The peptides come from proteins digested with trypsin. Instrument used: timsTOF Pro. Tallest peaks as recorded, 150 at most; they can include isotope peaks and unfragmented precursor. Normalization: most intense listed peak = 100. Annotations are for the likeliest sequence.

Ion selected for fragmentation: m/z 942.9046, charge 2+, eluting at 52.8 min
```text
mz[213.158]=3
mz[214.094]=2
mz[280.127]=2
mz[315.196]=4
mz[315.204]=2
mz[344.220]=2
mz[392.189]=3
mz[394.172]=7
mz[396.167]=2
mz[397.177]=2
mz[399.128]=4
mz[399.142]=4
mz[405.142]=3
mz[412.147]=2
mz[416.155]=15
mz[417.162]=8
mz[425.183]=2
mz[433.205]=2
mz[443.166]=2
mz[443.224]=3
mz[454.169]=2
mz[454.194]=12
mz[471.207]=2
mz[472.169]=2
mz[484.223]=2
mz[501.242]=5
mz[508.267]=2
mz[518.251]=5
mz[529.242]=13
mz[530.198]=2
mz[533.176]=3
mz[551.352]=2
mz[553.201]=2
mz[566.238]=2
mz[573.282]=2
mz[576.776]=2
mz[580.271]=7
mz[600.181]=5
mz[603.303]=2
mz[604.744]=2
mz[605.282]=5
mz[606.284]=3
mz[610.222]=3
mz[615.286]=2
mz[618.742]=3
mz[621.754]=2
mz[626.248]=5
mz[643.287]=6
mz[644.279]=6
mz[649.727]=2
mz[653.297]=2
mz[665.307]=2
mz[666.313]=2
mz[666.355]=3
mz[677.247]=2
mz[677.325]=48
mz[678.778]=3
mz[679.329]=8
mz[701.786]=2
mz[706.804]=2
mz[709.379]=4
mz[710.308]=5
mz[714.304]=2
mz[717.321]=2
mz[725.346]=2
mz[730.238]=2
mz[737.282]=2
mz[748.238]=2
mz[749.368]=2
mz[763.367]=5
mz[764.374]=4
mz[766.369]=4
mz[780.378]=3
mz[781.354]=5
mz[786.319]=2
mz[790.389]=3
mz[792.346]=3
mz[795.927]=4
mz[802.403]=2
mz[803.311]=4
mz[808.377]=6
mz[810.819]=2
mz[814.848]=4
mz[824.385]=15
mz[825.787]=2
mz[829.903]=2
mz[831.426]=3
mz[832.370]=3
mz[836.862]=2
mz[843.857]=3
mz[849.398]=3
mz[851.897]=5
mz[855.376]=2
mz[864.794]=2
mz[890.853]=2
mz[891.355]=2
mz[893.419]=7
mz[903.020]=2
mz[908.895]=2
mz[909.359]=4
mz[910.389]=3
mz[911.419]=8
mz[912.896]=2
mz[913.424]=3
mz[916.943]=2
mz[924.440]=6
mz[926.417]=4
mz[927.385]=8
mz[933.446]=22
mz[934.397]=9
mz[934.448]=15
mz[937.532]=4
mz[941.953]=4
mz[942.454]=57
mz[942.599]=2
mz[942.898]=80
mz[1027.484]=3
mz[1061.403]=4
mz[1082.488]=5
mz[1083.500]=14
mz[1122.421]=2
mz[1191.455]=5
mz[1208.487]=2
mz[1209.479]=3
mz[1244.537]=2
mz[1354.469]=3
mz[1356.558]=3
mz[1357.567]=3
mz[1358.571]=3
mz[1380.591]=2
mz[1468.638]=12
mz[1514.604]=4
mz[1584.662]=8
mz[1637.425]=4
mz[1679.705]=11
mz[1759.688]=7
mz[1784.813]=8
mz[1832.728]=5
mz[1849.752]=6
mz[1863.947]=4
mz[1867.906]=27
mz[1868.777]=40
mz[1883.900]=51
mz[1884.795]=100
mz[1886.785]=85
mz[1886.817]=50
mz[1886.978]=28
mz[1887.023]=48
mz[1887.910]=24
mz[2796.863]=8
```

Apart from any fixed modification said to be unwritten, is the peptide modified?
Yes, record carbamidomethylation on C6 and carbamidomethylation on C14.

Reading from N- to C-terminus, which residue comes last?
Lysine (K).

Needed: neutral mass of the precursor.
Mass (neutral) 1883.795 Da, computed as (m/z − 1.00728) × 2.

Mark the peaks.
394.172 y(3), 399.128 b(3)-NH3, 416.155 b(3), 417.162 b(3) M+1, 501.242 a(4), 529.242 b(4), 580.271 y(5), 615.286 a(5), 621.754 y(11)^2, 626.248 b(5)-NH3, 643.287 b(5), 677.325 y(6), 678.778 y(12)^2, 803.311 b(6), 824.385 y(7), 893.419 y(8)-H2O, 911.419 y(8), 934.397 p-NH3^2, 942.898 p^2, 1061.403 b(9), 1082.488 y(10), 1191.455 b(10)-NH3, 1208.487 b(10), 1356.558 y(12), 1357.567 y(12) M+1, 1358.571 y(12) M+2, 1584.662 y(14), 1884.795 p

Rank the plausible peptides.
WNDINC[+57.0215]GNSFPSVC[+57.0215]SK, 99%

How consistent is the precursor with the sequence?
Expected m/z 942.9038; deviation +0.8 ppm.